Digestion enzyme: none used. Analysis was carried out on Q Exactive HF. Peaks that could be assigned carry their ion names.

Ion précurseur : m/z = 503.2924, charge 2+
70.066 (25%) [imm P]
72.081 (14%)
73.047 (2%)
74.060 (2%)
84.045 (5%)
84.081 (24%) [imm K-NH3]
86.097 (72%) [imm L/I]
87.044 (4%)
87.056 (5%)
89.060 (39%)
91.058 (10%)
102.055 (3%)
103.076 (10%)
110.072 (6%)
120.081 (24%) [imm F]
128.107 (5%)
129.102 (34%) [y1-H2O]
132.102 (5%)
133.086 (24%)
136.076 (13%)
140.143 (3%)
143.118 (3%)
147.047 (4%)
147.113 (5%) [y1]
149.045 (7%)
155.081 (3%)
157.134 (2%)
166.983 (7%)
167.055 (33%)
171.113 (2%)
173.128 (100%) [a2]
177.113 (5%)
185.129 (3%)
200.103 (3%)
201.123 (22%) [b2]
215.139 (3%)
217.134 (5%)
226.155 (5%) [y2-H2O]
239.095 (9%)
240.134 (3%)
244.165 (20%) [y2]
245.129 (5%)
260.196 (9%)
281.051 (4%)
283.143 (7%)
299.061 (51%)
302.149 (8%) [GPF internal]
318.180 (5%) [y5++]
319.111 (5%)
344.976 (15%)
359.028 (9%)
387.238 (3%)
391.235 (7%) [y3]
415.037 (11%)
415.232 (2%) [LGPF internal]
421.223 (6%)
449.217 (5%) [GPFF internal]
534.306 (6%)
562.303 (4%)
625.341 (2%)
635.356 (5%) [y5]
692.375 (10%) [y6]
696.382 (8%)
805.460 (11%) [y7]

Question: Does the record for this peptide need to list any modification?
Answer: None to report.

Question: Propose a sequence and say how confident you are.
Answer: {"SILGPFFPK": 0.98}